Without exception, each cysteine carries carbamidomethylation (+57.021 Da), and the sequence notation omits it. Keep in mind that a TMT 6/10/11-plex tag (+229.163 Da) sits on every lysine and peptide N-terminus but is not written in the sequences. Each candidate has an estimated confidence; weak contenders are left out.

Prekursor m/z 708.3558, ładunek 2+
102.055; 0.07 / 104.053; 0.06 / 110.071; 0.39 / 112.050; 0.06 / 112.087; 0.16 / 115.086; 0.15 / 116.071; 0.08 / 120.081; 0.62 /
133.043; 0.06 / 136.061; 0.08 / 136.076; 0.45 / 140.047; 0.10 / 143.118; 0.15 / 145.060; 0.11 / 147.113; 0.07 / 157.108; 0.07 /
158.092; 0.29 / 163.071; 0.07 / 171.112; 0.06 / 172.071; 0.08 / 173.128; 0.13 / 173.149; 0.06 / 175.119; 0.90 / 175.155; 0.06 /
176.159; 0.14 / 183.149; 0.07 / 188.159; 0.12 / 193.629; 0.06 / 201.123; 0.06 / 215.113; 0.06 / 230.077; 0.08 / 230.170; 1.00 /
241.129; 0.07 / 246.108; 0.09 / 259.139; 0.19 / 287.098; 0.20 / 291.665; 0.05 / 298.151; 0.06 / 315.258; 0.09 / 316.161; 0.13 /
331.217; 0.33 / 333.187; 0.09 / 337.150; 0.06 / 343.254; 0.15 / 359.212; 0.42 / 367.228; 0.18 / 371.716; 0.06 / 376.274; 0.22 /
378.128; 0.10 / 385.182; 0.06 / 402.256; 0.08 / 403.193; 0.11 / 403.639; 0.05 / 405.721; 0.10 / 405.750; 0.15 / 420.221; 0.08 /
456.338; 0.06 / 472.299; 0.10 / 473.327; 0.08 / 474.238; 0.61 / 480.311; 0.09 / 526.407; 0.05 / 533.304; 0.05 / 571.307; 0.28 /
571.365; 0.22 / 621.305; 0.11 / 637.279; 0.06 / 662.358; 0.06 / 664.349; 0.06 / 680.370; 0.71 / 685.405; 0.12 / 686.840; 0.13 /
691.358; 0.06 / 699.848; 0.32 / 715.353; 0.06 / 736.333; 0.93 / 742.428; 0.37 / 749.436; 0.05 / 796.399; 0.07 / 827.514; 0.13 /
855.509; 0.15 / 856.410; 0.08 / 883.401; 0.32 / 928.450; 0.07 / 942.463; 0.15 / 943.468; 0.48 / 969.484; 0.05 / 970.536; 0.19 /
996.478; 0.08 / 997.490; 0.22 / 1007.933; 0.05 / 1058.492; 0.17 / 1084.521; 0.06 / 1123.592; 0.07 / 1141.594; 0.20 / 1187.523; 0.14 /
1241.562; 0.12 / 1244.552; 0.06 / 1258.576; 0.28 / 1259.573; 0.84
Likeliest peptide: EDFDFISGTR (prob. 99%)
Modified residues: only the fixed ones | Molecular formula: C60[13C]4H95N14[15N]O21 | Precursor error: +2.8 ppm | Share of listed intensity explained: 44% | Cleavages seen: 8 of 9 | Neutral mass: 1414.697 Da
Marked peaks: 175.119 y1 +R; 333.187 y3 +GT; 420.221 y4 +S; 533.304 y5 +I; 680.370 y6 +F; 942.463 y8 +FD; 359.212 b1 +E; 474.238 b2 +D; 621.305 b3 +F; 736.333 b4 +D; 883.401 b5 +F; 996.478 b6 +I; 157.108 y1-H2O; 158.092 y1-NH3; 259.139 y2-NH3; 316.161 y3-NH3; 403.193 y4-NH3; 662.358 y6-H2O; 331.217 a1; 246.108 internal SGT; 378.128 internal DFD; 102.055 imm E; 112.087 imm R-NH3; 120.081 imm F; 230.170 tag ion

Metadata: The biological material was derived from Nematostella vectensis. The sample: material: decellularized mesoglea (extracellular matrix). Enzyme: trypsin. Instrument: Q Exactive.